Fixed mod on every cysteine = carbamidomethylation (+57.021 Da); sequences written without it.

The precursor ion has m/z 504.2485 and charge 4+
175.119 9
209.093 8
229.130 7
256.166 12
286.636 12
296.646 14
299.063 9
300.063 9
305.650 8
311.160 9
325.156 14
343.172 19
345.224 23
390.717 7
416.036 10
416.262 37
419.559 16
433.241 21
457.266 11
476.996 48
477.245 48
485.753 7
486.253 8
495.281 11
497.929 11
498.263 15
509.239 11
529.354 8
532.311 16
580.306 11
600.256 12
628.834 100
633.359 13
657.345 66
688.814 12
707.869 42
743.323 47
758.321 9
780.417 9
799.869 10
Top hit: DRAPCTGPSREEELAAVR - confident, 99%
Elemental formula: C81H136N28O30S; Error: -2.4 ppm; Explained intensity: 54%; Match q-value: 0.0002; Neutral mass: 2012.965 Da; Order not fixed by the main ion series: D1-A3, P4-C5, S9-E13, A16-V17
Ions assigned: y1 = 175.12, internal LAA = 256.17, b3 = 343.17, y3 = 345.22, y4 = 416.26, y11+++ = 419.56, y10++ = 580.31, b5 = 600.26, y11++ = 628.83, y12++ = 657.35, y13++ = 707.87, b13++ = 743.32, b7 = 758.32, b14++ = 799.87

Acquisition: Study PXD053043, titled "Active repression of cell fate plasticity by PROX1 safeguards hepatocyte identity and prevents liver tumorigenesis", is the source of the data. The biological source of the sample is Mus musculus. Nuclei isolated from liver or hippocampus; PROX1 or control IgG immunoprecipitation on Protein A/G beads; trypsin digestion by autoSP3; nanoLC C18 60 min gradient, Orbitrap Exploris 480, data-dependent acquisition, MaxQuant label-free quantification. The sample: strain: C57BL/6N; extract: nuclear lysate immunoprecipitation. The protein sample was treated with trypsin for digestion. Recorded with HCD fragmentation (instrument: Orbitrap Exploris 480).